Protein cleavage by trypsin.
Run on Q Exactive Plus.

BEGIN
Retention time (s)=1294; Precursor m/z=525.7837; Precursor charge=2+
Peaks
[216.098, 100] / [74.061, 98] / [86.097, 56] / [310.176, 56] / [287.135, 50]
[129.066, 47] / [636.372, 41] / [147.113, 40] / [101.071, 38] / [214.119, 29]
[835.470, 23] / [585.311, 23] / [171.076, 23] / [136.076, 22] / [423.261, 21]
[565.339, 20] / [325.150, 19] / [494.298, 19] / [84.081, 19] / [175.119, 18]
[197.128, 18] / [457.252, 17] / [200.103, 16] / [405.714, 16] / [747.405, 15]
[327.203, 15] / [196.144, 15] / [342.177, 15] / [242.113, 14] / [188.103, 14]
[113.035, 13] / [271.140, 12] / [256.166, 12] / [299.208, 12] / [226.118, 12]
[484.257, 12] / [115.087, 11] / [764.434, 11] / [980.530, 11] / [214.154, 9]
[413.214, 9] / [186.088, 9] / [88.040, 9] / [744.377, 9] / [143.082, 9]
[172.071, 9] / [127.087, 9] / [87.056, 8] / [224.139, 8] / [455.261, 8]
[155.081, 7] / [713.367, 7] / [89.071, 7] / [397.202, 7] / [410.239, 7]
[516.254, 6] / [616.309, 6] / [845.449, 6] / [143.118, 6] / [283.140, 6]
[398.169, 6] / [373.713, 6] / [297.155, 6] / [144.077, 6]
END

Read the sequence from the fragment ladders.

The neutral mass of the precursor (m/z 525.7837, 2+) is 1049.553 Da.

For the y series, read from the C-terminus and start from water plus a proton (19.018):
y1 147.113: +128.095 = K
y2 310.176: +163.063 = Y
y3 423.261: +113.085 = L/I
y4 494.298: +71.037 = A
y5 565.339: +71.041 = A
y6 636.372: +71.033 = A
y7 764.434: +128.062 = Q
y8 835.470: +71.036 = A
From the final y ion to the whole peptide (MH+): 215.09 = a gap consistent with N + T, or Q + S

From the N-terminus, the b series, with one proton (1.007) as its origin:
b2 216.098: +215.091 = a gap consistent with N + T, or Q + S
b3 287.135: +71.037 = A

Reading, N- to C-terminus: [215.091 Da]AQAAALYK (unresolved stretches are given as masses). Leu and Ile weigh the same, so both are written L.

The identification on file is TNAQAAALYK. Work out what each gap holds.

215.091: TN, 215.091 by calculation
Peptide mass: 1049.551 Da (calculated).

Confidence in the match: 99%
Fragment ions: 147.113 -> y1, 310.176 -> y2, 423.261 -> y3, 494.298 -> y4, 565.339 -> y5, 636.372 -> y6, 764.434 -> y7, 835.470 -> y8, 216.098 -> b2, 287.135 -> b3, 747.405 -> y7-NH3, 398.169 -> b4-NH3, 74.061 -> a1, 188.103 -> a2, 115.087 -> int(AA-CO), 143.082 -> int(AA), 186.088 -> int(NA), 200.103 -> int(AQ), 214.119 -> int(AAA), 256.166 -> int(AAL), 271.140 -> int(AQA), 327.203 -> int(AAAL), 342.177 -> int(AQAA), 84.081 -> Imm-K-NH3, 86.097 -> Imm-L/I, 87.056 -> Imm-N, 101.071 -> Imm-Q, 136.076 -> Imm-Y